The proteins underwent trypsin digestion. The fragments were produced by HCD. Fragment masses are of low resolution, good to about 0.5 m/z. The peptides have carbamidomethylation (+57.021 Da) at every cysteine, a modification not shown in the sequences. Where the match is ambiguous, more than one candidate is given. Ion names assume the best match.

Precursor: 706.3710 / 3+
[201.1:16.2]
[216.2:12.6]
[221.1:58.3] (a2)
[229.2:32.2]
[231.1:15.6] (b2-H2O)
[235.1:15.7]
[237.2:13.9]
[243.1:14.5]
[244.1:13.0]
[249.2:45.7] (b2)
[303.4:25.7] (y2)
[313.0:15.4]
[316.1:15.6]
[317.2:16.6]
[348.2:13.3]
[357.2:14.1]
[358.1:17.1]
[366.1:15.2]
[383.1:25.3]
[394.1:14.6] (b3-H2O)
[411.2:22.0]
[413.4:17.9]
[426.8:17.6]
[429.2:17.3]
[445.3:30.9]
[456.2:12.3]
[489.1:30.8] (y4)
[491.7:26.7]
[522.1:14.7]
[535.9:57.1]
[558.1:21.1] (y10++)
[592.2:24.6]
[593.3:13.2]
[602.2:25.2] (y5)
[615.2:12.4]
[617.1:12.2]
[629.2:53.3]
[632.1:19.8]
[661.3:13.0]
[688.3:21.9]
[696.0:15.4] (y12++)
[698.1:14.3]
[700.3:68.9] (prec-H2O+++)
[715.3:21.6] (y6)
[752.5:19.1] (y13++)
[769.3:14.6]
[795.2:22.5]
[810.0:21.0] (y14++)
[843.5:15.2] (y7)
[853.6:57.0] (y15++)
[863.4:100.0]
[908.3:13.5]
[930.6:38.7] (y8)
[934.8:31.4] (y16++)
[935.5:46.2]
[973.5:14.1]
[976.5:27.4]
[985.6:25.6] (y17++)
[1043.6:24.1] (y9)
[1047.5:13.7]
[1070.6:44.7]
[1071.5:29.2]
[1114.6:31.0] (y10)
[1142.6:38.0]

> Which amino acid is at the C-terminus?
Residue: lysine (K).

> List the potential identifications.
FTYSDLEFALSQLIADRK
Match confidence: almost certain, 99%
Competing matches: n/a

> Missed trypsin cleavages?
1 missed: after R17.